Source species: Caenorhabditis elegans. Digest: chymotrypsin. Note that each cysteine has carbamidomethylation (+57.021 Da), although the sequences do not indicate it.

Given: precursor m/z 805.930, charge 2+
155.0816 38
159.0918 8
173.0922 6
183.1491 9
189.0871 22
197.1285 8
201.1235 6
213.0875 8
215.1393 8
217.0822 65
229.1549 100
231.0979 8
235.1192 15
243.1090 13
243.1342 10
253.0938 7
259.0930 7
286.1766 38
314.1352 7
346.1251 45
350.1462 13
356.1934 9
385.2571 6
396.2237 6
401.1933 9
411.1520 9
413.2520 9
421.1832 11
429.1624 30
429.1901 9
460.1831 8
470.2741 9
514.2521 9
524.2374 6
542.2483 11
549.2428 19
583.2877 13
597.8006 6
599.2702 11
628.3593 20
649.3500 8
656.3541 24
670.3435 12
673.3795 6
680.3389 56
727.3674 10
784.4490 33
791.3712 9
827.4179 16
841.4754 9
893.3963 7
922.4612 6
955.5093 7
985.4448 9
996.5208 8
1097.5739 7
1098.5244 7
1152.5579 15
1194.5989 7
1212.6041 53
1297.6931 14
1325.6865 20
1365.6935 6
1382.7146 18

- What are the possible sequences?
  KVNAGWKPDTDIGPL - 99%

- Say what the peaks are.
  229.15 y(2)
1212.60 b(11)
286.18 y(3)
784.45 b(7)
429.16 int. PDTD
656.35 b(6)
1325.69 b(12)
628.36 a(6)
1382.71 b(13)
827.42 y(8)
1297.69 a(12)
243.11 int. NAG
542.25 int. PDTDI
599.27 int. PDTDIG
413.25 b(4)
470.27 b(5)
429.19 int. NAGW
996.52 b(9)
159.09 imm. W
1097.57 b(10)
314.14 int. PDT
955.51 y(9)
1194.60 b(11)-18
396.22 b(4)-17
1365.69 b(13)-17
385.26 a(4)
597.80 b(11)-18^2+

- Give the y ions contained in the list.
  y2, y3, y8 and y9.